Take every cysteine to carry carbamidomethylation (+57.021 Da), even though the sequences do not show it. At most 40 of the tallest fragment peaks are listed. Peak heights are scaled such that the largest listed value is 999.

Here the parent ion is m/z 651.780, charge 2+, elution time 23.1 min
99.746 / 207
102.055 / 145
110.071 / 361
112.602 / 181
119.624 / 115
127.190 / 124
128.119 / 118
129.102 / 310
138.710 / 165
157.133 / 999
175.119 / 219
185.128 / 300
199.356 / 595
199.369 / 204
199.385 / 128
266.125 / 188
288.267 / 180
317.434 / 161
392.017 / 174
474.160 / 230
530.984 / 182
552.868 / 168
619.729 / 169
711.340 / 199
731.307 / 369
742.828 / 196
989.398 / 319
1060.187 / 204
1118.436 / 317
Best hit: ALEEECQMHR
Estimated confidence: 90%
Modifications: only the fixed ones
Chemical formula: C51H83N17O19S2
Calculated monoisotopic mass: 1301.5493 Da
Cleavages seen: 4 of 9
Protein match: Spectrin beta chain (A0A3Q0KNV9)
Location: 686-695
Protein's organism: Schistosoma mansoni
Observed mass: 1301.545 Da
Order not fixed by the main ion series: A1-L2, C6-H9
Fragment assignments:
* 102.06 = imm E
* 110.07 = imm H
* 157.13 = a2
* 175.12 = y1
* 185.13 = b2
* 731.31 = y5
* 989.40 = y7
* 1118.44 = y8

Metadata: Source organism: Schistosoma mansoni. Dissected worm fragments were sonicated, denatured with RapiGest, reduced, alkylated and trypsin-digested; 700 ng of peptides per run were separated over a 90 min gradient on a Q Exactive HF in positive mode with Top16 DDA. Experimental condition: material: esophageal fragment of adult worm; time: adult, 45 days after mouse infection. enzyme=trypsin. The instrument used was Q Exactive HF.